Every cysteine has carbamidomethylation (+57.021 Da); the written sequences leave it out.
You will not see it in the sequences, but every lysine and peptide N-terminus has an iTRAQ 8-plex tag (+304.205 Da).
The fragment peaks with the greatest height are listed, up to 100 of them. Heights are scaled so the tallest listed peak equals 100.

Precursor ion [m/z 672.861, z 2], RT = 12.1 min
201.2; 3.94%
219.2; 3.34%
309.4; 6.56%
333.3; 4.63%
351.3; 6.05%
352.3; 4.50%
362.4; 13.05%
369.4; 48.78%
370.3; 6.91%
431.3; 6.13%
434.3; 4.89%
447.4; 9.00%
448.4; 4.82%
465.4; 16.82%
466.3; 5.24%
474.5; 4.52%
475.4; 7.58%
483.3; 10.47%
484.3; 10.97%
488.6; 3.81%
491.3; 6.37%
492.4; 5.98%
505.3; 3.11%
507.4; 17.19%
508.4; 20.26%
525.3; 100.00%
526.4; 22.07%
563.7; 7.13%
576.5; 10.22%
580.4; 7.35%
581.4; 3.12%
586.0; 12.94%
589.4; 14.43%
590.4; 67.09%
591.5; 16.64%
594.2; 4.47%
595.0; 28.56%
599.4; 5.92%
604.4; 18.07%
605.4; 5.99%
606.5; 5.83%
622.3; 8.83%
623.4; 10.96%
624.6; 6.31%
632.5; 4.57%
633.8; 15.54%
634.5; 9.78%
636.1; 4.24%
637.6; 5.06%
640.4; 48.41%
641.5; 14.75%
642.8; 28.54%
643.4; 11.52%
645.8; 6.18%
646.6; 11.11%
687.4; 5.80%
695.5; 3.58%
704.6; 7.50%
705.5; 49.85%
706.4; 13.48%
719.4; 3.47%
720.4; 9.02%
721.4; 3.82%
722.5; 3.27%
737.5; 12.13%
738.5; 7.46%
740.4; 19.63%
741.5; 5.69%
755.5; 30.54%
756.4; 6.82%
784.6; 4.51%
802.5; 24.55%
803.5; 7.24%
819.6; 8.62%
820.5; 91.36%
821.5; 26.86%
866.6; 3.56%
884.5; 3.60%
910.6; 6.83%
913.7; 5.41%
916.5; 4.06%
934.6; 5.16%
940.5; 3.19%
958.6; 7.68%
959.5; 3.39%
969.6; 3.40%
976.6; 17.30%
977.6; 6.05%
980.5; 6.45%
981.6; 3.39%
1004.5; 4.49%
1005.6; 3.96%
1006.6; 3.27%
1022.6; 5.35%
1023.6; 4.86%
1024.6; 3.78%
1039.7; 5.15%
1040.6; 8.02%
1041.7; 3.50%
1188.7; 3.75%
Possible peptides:
* GLDDDRPPR, 0.99
Calculated mass: 1343.7100 Da; Bond coverage: 7 of 8; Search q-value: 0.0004; Residues the ladder does not order: none
Interpreted peaks: y4 525.3 | b5 820.5 | b3 590.4 | b4 705.5 | y3 369.4 | y5 640.4 | y6 755.5 | b5 M+1 821.5 | b5-H2O 802.5 | y4 M+1 526.4 | y4-NH3 508.4 | b6 976.6 | y4-H2O 507.4 | b3 M+1 591.5 | y5 M+1 641.5 | b4 M+1 706.4 | b1 362.4 | b8++ 586.0 | y6-H2O 737.5 | y5-NH3 623.4 | y8-H2O++ 483.3 | a2 447.4 | y5-H2O 622.3 | b6-H2O 958.6 | b2 475.4 | b5-H2O M+1 803.5 | y3 M+1 370.3 | y6 M+1 756.4 | b6 M+1 977.6 | y3-H2O 351.3 | b4-H2O 687.4

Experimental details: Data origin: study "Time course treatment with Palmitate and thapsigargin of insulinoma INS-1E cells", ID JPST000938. organism=Rattus rattus. Enzyme used for proteolysis: trypsin. Instrument = LTQ Orbitrap Velos; fragmentation = CID. Fragment masses are of low resolution, good to about 0.5 m/z.